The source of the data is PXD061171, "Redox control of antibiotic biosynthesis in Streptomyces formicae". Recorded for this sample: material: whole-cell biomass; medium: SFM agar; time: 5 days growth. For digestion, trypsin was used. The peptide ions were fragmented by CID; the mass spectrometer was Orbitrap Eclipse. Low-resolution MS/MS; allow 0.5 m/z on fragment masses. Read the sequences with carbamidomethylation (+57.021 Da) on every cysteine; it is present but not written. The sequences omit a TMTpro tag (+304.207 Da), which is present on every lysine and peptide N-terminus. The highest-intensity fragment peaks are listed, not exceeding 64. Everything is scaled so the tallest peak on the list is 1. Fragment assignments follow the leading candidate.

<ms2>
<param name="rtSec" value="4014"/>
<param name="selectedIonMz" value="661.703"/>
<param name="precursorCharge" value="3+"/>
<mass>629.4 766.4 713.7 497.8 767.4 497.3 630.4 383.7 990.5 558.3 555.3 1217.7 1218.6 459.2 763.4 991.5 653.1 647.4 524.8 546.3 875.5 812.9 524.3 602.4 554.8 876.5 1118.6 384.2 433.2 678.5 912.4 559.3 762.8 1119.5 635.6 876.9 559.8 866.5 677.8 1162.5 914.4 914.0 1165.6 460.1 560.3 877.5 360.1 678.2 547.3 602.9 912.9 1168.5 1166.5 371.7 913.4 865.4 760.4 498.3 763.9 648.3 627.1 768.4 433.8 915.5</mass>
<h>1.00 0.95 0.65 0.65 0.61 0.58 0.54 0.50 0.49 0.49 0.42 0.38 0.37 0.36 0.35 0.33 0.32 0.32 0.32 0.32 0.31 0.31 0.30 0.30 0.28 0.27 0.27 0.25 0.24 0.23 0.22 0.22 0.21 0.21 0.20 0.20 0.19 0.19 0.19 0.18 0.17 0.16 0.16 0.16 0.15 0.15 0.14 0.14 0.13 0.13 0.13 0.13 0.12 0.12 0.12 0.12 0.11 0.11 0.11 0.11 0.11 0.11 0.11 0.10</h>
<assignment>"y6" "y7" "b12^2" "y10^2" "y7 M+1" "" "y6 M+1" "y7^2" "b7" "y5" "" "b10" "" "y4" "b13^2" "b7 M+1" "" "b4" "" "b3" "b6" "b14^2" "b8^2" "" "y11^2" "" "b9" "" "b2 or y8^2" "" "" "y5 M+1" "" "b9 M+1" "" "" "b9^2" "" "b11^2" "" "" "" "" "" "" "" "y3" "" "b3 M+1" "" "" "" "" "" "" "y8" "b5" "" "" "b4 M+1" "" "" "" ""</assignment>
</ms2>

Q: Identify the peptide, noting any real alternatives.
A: GALTLDDGAVHAVVQGR (confident, 99%)

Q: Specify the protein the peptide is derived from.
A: Glutamate 5-kinase (proB, A0A291Q8B1), residues 275 to 291.

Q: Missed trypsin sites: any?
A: There are none.

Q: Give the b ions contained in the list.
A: b3, b4, b5, b6, b7, b8, b9, b10, b11, b12, b13 and b14.

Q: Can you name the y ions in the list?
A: y3, y4, y5, y6, y7, y8, y10 and y11.